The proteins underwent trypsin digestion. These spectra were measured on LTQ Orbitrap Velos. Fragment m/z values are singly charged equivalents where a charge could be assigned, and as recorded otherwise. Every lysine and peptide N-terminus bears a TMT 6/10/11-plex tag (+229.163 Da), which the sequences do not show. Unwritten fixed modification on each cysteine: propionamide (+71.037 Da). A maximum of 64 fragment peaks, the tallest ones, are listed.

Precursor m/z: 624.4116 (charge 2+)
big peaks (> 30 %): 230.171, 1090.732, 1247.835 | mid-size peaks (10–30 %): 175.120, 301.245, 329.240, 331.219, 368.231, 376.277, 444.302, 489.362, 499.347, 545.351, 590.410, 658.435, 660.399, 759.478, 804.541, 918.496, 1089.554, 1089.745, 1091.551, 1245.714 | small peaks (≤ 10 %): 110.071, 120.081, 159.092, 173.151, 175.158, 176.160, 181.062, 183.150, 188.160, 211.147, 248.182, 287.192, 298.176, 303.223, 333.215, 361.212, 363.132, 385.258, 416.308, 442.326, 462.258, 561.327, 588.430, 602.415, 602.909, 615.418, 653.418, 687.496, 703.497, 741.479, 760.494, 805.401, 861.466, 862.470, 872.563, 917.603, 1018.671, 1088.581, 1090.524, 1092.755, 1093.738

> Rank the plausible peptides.
MTVVVLK (almost certain, 99%)

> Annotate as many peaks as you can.
230.17: whole tag; 333.22: a1; 361.21: b1; 376.28: y1; 444.30: y6^2+; 462.26: b2; 489.36: y2; 561.33: b3; 588.43: y3; 615.42: prec-H2O^2+; 660.40: b4; 687.50: y4; 759.48: b5; 872.56: b6